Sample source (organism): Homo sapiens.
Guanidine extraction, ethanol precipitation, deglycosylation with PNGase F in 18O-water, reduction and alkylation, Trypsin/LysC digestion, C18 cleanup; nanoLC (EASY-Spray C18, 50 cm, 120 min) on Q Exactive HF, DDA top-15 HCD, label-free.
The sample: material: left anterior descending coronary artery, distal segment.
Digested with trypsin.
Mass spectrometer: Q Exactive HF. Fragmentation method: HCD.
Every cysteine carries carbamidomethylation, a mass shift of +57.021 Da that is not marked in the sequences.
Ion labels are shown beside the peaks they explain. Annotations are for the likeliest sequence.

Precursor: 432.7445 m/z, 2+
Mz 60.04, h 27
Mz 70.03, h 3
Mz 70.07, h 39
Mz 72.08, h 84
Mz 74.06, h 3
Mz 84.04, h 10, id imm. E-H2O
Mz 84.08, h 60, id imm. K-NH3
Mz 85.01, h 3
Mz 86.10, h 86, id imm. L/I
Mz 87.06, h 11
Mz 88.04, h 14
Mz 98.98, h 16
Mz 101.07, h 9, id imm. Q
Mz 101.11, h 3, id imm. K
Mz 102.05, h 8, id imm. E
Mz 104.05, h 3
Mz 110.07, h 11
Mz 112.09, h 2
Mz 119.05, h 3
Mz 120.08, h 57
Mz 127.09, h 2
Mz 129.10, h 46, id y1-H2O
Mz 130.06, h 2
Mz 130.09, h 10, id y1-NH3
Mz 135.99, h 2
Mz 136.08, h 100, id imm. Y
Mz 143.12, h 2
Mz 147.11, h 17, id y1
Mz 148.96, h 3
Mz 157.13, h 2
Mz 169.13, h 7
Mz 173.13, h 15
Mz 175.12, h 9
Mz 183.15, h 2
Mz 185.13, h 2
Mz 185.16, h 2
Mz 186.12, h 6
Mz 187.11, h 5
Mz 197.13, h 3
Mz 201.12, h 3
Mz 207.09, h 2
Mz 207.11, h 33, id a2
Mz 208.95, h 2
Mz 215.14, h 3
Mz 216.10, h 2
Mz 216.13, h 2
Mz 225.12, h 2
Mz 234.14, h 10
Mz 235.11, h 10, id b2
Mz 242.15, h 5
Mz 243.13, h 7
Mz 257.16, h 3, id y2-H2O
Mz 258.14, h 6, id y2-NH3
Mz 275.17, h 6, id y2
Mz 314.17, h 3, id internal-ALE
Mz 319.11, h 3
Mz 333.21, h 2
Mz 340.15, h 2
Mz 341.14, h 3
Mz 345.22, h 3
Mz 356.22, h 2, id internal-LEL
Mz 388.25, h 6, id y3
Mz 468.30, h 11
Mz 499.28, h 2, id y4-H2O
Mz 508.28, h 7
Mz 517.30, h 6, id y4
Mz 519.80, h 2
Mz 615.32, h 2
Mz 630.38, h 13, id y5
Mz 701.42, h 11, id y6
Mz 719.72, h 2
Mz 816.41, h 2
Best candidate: YALELQK
Assignment confidence: 0.99
Molecular formula: C40H65N9O12; Explained intensity: 52%; Cleavages seen: 6 of 6; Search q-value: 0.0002; Protein match: Alkaline phosphatase, tissue-nonspecific isozyme (ALPL, P05186); Observed mass: 863.474 Da; Order not shown by the fragments: none